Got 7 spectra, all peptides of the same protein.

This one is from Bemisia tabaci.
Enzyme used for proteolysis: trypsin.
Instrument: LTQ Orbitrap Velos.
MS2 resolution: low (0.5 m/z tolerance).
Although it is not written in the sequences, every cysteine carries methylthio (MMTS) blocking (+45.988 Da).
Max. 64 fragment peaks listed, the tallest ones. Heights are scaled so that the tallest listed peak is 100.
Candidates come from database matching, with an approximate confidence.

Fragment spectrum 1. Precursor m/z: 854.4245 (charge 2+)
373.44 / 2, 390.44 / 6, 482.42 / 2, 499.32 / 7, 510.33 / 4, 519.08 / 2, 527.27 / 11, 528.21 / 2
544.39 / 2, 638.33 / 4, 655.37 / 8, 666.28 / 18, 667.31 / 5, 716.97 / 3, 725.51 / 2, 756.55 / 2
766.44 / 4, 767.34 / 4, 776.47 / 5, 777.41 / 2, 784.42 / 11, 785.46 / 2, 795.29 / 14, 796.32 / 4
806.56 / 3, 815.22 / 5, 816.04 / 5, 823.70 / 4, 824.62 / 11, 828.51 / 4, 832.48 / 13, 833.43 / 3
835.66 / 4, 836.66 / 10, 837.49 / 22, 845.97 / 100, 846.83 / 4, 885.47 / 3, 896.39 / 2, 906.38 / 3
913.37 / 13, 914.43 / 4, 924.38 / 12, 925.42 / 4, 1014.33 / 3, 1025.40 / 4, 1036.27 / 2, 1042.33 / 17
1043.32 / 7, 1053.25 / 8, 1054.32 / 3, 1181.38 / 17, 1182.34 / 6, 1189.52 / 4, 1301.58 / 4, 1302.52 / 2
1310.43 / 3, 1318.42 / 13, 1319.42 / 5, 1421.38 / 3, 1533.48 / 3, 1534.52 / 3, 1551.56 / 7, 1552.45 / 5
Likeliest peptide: RIQEKEEEFENTR
ID confidence: 90%
Peaks accounted for: 499.32 a4; 510.33 b4-NH3; 519.08 y4; 527.27 b4; 528.21 b4 M+1; 638.33 b5-NH3; 655.37 b5; 666.28 y5; 667.31 y5 M+1; 766.44 b6-H2O; 776.47 y12 2+; 784.42 b6; 785.46 b6 M+1; 795.29 y6; 796.32 y6 M+1; 885.47 a7; 896.39 b7-NH3; 906.38 y7-H2O; 913.37 b7; 914.43 b7 M+1; 924.38 y7; 925.42 y7 M+1; 1025.40 b8-NH3; 1036.27 y8-NH3; 1042.33 b8; 1043.32 b8 M+1; 1053.25 y8; 1054.32 y8 M+1; 1181.38 y9; 1182.34 y9 M+1; 1189.52 b9; 1301.58 b10-NH3; 1302.52 b10-NH3 M+1; 1310.43 y10; 1318.42 b10; 1319.42 b10 M+1; 1551.56 y12; 1552.45 y12 M+1

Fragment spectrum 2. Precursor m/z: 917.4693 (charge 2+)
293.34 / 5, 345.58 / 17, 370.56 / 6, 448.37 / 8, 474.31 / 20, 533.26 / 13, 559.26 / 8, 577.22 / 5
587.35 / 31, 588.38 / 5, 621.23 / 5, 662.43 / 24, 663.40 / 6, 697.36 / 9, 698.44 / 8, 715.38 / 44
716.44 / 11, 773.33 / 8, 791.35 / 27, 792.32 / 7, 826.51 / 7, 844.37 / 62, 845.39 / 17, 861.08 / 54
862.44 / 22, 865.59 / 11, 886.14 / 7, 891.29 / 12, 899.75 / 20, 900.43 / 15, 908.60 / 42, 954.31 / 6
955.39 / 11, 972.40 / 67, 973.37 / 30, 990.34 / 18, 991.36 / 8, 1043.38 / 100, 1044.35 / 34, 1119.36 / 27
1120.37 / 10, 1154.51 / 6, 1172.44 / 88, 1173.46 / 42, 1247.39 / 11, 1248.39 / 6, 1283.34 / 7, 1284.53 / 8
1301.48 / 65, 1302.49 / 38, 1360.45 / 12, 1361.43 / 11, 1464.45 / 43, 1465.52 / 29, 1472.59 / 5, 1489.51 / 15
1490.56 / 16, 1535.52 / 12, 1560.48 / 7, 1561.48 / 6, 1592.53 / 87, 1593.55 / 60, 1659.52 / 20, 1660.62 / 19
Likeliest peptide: LKGAYEEAQEQLEAVR
ID confidence: 99%
Peaks accounted for: 474.31 y4; 533.26 b5; 587.35 y5; 588.38 y5 M+1; 662.43 b6; 663.40 b6 M+1; 697.36 y6-H2O; 715.38 y6; 716.44 y6 M+1; 773.33 b7-H2O; 791.35 b7; 792.32 b7 M+1; 826.51 y7-H2O; 844.37 y7; 861.08 y15 2+; 862.44 b8; 908.60 precursor-H2O 2+; 954.31 y8-H2O; 955.39 y8-NH3; 972.40 y8; 973.37 y8 M+1; 990.34 b9; 991.36 b9 M+1; 1043.38 y9; 1044.35 y9 M+1; 1119.36 b10; 1120.37 b10 M+1; 1154.51 y10-H2O; 1172.44 y10; 1173.46 y10 M+1; 1247.39 b11; 1248.39 b11 M+1; 1283.34 y11-H2O; 1284.53 y11-NH3; 1301.48 y11; 1302.49 y11 M+1; 1360.45 b12; 1361.43 b12 M+1; 1464.45 y12; 1465.52 y12 M+1; 1472.59 b13-NH3; 1489.51 b13; 1490.56 b13 M+1; 1535.52 y13; 1560.48 b14; 1561.48 b14 M+1; 1592.53 y14; 1593.55 y14 M+1; 1659.52 b15; 1660.62 b15 M+1

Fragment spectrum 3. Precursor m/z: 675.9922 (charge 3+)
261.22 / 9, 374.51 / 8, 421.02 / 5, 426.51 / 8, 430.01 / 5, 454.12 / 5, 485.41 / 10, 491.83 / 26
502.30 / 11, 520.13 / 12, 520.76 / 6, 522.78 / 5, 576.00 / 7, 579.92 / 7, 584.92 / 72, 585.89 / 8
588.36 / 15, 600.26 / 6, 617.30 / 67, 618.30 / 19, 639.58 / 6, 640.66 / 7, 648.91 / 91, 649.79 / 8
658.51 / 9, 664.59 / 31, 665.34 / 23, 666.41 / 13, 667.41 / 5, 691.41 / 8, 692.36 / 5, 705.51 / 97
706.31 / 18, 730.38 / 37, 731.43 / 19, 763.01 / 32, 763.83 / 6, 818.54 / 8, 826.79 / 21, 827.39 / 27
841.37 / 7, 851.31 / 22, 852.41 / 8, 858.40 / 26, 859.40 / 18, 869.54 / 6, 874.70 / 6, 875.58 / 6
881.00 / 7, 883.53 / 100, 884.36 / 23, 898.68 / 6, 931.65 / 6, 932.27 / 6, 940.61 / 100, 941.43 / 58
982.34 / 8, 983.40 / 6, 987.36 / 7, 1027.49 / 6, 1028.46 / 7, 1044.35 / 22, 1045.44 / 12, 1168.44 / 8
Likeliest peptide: KHNDAVGEMGEQIDQLNK
ID confidence: 99%
Peaks accounted for: 261.22 y2; 491.83 b9 2+; 502.30 y4; 520.13 b10 2+; 522.78 y9 2+; 584.92 b11 2+; 588.36 y10 2+; 600.26 y5-NH3; 617.30 y5; 618.30 y5 M+1; 648.91 b12 2+; 665.34 b6; 666.41 b6 M+1; 705.51 b13 2+; 730.38 y6; 731.43 y6 M+1; 763.01 b14 2+; 826.79 b15 2+; 841.37 y7-NH3; 851.31 b8; 852.41 b8 M+1; 858.40 y7; 859.40 y7 M+1; 881.00 y16 2+; 883.53 b16 2+; 940.61 b17 2+; 982.34 b9; 983.40 b9 M+1; 987.36 y8; 1027.49 y9-NH3; 1044.35 y9; 1045.44 y9 M+1; 1168.44 b11

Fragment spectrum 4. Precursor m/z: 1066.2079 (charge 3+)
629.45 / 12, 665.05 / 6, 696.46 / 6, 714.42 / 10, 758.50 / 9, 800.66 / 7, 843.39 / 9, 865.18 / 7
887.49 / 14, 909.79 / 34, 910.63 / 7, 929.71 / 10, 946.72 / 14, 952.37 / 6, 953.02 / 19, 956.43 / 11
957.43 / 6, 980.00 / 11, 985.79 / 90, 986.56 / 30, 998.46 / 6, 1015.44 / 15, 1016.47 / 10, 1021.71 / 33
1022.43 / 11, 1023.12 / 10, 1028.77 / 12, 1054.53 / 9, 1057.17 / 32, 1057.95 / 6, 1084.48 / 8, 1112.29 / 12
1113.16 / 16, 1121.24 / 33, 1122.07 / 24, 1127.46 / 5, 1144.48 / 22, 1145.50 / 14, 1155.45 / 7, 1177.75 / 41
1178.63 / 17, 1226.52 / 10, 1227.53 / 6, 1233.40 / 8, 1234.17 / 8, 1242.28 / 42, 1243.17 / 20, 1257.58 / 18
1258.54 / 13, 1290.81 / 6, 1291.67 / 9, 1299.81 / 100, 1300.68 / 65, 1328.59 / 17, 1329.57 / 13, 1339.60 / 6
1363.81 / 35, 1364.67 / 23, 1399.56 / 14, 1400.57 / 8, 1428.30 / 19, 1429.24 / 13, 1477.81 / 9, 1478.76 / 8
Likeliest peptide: LEVEKDELQAALEEAEAALEQEENKVLR
ID confidence: 99%
Peaks accounted for: 629.45 y5 or y10 2+; 714.42 b6; 758.50 y6; 843.39 b7; 887.49 y7; 909.79 y24 3+; 929.71 y16 2+; 952.37 y25 3+; 956.43 b8; 957.43 b8 M+1; 985.79 y17 2+ or y26 3+; 998.46 y8-NH3; 1015.44 y8; 1016.47 y8 M+1; 1021.71 y18 2+; 1057.17 y19 2+; 1084.48 b9; 1121.24 y20 2+; 1144.48 y9; 1145.50 y9 M+1; 1177.75 y21 2+; 1226.52 b11; 1227.53 b11 M+1; 1242.28 y22 2+; 1257.58 y10; 1258.54 y10 M+1; 1299.81 y23 2+; 1328.59 y11; 1329.57 y11 M+1; 1339.60 b12; 1363.81 y24 2+; 1399.56 y12; 1400.57 y12 M+1; 1428.30 y25 2+; 1477.81 y26 2+

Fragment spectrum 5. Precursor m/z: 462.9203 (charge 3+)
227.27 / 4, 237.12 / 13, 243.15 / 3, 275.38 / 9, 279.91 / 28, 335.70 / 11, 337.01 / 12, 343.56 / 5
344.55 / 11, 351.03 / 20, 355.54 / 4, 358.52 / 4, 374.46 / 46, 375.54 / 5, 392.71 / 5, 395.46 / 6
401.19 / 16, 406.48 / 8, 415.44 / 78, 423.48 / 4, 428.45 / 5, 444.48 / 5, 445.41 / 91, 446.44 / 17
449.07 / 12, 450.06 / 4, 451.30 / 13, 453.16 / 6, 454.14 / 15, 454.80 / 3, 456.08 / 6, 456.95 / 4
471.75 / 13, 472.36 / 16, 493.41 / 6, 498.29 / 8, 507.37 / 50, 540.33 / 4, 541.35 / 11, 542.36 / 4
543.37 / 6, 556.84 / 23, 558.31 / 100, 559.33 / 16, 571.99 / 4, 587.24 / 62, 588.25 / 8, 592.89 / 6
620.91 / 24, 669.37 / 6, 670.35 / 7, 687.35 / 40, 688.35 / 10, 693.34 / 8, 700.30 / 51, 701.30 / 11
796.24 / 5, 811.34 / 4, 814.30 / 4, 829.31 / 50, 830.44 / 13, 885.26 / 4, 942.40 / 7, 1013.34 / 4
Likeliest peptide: KDVEDLELAVQK
ID confidence: 99%
Peaks accounted for: 237.12 b4 2+; 279.91 y5 2+; 335.70 y6-NH3 2+ or y6-H2O 2+; 344.55 y6 2+; 351.03 b6 2+; 401.19 y7 2+; 415.44 b7 2+; 445.41 y4; 446.44 y4 M+1; 454.14 b4-H2O; 471.75 b8 2+; 507.37 b9 2+; 540.33 y5-H2O; 541.35 y5-NH3; 542.36 y5-NH3 M+1; 556.84 b10 2+; 558.31 y5; 559.33 y5 M+1; 587.24 b5; 588.25 b5 M+1; 620.91 b11 2+ or y11-H2O 2+; 669.37 y6-H2O; 670.35 y6-NH3; 687.35 y6; 688.35 y6 M+1; 700.30 b6; 701.30 b6 M+1; 811.34 b7-H2O; 829.31 b7; 830.44 b7 M+1; 942.40 b8; 1013.34 b9

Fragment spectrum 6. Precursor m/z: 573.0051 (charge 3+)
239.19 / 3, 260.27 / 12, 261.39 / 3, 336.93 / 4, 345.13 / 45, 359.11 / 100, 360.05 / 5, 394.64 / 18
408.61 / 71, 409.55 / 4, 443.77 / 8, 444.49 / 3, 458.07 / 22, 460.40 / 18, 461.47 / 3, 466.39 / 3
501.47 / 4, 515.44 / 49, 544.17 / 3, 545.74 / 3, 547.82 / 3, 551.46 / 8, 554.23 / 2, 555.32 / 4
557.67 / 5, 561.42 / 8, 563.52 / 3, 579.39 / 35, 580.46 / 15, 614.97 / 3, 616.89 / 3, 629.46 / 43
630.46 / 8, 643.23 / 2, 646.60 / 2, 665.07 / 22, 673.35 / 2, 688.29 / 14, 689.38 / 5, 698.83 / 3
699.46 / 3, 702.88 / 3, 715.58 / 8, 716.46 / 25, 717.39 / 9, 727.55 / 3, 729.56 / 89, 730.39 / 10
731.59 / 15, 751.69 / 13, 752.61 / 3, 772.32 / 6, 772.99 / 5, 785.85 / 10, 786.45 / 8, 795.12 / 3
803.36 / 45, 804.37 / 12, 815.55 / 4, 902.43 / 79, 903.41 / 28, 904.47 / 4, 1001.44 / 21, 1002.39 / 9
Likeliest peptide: VRPLLHVVDIDAELK
ID confidence: 99%
Peaks accounted for: 239.19 b2-NH3; 260.27 y2; 345.13 y6 2+; 359.11 b6 2+; 408.61 b7 2+; 458.07 b8 2+; 460.40 y4; 461.47 y4 M+1; 466.39 b4; 501.47 y9 2+; 515.44 b9 2+; 579.39 b5; 580.46 b5 M+1; 629.46 b11 2+; 665.07 b12 2+; 688.29 y6; 689.38 y6 M+1; 699.46 b6-NH3; 716.46 b6; 717.39 b6 M+1; 729.56 b13 2+; 731.59 y13 2+; 785.85 b14 2+; 803.36 y7; 804.37 y7 M+1; 815.55 b7; 902.43 y8; 903.41 y8 M+1; 1001.44 y9; 1002.39 y9 M+1

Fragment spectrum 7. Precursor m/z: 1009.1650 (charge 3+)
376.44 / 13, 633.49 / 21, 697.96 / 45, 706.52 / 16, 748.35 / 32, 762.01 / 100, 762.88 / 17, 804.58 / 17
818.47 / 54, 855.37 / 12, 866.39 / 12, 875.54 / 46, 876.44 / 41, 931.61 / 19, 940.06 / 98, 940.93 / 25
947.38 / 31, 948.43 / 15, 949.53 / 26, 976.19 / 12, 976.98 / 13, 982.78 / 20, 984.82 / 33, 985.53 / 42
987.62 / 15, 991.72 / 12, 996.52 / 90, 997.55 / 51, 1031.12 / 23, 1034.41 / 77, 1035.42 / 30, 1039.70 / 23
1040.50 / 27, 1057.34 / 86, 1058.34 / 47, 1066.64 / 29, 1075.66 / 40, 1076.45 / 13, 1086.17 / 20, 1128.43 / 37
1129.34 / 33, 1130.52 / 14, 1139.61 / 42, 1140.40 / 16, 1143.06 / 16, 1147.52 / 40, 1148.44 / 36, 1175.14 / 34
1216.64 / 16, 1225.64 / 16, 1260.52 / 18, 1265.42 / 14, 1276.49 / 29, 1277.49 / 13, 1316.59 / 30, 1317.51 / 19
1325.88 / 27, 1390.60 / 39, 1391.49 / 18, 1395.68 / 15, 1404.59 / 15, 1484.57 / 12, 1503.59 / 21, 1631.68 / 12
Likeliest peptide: RQAEQELSDAHEQLNELSAQATSISAAK
ID confidence: 99%
Peaks accounted for: 633.49 y18 3+ or b11 2+; 697.96 b12 2+; 748.35 y8; 762.01 b13 2+ or y22 3+; 818.47 b14 2+; 855.37 b7; 866.39 b15-H2O 2+; 875.54 b15 2+; 940.06 b16 2+; 947.38 y10; 948.43 y10 M+1; 949.53 y18 2+; 984.82 y19 2+; 996.52 b17 2+; 1031.12 b18-H2O 2+; 1034.41 y11; 1035.42 y11 M+1; 1039.70 b18 2+; 1057.34 b9; 1058.34 b9 M+1; 1066.64 b19-H2O 2+; 1075.66 b19 2+; 1086.17 y21 2+; 1128.43 b10; 1129.34 b10 M+1; 1139.61 b20 2+; 1143.06 y22 2+; 1147.52 y12; 1148.44 y12 M+1; 1175.14 b21 2+; 1216.64 b22-H2O 2+; 1225.64 b22 2+; 1260.52 b23-NH3 2+ or b23-H2O 2+; 1265.42 b11; 1276.49 y13; 1277.49 y13 M+1; 1316.59 b24-H2O 2+; 1325.88 b24 2+; 1390.60 y14; 1391.49 y14 M+1; 1395.68 b26-H2O 2+; 1404.59 b26 2+; 1503.59 y15; 1631.68 y16

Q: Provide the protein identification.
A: Myosin heavy chain, muscle (BEMITA_LOCUS1370, A0A9P0A0Z4).